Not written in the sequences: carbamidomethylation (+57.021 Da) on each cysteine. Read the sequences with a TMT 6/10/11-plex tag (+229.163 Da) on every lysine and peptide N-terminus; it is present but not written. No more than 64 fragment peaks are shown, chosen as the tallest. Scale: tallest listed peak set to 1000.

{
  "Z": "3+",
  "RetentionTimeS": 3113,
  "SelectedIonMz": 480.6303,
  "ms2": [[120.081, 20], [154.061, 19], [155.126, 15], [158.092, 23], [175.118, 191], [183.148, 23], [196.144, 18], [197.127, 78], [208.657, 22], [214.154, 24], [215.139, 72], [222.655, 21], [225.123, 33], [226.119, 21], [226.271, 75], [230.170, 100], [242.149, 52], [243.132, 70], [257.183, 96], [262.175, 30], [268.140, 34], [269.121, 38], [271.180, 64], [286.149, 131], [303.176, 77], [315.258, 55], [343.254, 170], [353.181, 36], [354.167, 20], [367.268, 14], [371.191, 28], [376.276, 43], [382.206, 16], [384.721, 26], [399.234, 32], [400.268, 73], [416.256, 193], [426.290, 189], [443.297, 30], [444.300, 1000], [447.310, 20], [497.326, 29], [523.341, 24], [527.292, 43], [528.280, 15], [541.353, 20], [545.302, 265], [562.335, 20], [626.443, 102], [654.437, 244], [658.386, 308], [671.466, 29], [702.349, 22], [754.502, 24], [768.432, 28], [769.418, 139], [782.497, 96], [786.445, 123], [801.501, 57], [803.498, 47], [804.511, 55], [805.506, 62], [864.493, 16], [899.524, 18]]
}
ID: LTPLQLEIQR
Posterior probability: 0.99
Modified residues: only the fixed ones | Formula: C62[13C]4H115N16[15N]O18 | Monoisotopic mass: 1438.8711 Da | Order not fixed by the main ion series: none
Fragment annotation: 175.118 is y1 +R | 303.176 is y2 +Q | 416.256 is y3 +I | 545.302 is y4 +E | 658.386 is y5 +L | 786.445 is y6 +Q | 899.524 is y7 +L | 343.254 is b1 +L | 444.300 is b2 +T | 541.353 is b3 +P | 654.437 is b4 +L | 782.497 is b5 +Q | 158.092 is y1-NH3 | 286.149 is y2-NH3 | 399.234 is y3-NH3 | 527.292 is y4-H2O | 528.280 is y4-NH3 | 768.432 is y6-H2O | 769.418 is y6-NH3 | 384.721 is y6-H2O++ | 426.290 is b2-H2O | 523.341 is b3-H2O | 315.258 is a1 | 626.443 is a4 | 754.502 is a5 | 214.154 is int(LQ-CO) | 215.139 is int(LE-CO) | 225.123 is int(LE-H2O) | 242.149 is int(LQ) | 243.132 is int(LE) | 353.181 is int(QLE-H2O) | 371.191 is int(QLE) | 230.170 is cleaved tag

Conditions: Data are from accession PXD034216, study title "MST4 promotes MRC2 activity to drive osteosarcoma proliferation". Organism: Homo sapiens. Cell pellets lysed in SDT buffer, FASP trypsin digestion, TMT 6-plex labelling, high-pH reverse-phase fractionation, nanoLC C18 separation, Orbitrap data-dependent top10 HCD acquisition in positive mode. Conditions of this sample: strain: SaOS-2; material: osteosarcoma cells; tmt mix: MST4 overexpression and empty vector control, three replicates each. Cleaved with trypsin. The instrument in this experiment was Orbitrap Fusion; ions were fragmented by HCD.